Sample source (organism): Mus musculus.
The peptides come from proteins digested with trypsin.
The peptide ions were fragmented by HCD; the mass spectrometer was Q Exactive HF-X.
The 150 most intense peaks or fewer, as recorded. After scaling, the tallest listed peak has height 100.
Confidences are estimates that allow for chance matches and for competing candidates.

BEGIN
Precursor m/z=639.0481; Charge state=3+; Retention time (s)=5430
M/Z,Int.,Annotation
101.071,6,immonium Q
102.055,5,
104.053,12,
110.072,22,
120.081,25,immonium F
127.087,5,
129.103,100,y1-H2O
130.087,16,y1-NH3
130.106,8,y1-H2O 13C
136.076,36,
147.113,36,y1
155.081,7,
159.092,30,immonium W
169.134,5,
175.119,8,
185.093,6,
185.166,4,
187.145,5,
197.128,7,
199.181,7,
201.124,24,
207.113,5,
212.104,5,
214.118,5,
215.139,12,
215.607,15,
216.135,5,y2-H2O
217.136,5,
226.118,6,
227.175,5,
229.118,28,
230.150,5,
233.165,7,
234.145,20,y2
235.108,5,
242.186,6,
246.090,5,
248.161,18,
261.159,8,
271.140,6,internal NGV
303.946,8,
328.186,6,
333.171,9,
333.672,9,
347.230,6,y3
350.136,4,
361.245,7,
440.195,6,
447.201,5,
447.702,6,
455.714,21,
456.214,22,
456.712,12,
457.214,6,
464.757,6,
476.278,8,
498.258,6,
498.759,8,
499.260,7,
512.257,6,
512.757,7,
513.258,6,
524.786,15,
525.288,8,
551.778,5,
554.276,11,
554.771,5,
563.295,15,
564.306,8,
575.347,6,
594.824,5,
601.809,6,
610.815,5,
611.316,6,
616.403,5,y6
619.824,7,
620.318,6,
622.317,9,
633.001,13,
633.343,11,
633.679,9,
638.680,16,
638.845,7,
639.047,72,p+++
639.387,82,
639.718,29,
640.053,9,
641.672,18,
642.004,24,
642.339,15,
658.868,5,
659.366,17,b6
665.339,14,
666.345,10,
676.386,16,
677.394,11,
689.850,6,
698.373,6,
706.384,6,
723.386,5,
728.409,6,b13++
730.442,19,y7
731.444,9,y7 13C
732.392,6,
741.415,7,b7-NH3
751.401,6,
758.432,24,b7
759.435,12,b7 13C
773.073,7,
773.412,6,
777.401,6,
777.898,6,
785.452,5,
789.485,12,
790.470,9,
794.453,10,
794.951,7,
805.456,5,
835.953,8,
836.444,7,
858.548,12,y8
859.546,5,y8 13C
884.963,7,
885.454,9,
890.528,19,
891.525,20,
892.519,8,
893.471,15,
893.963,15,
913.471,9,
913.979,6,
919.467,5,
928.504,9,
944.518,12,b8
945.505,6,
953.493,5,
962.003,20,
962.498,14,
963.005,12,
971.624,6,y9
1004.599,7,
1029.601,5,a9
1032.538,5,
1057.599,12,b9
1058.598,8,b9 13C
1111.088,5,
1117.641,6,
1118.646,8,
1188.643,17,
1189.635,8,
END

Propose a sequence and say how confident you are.
GRLGFQVWLKNGVILSK
ID confidence: 0.99
Lower-ranked matches: none found

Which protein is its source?
Transgelin (Tagln, P37804), residues 48 to 64.

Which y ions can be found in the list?
y1, y2, y3, y6, y7, y8 and y9.

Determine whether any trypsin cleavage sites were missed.
The missed-cleavage count is 2, with no cut after R2 and K10.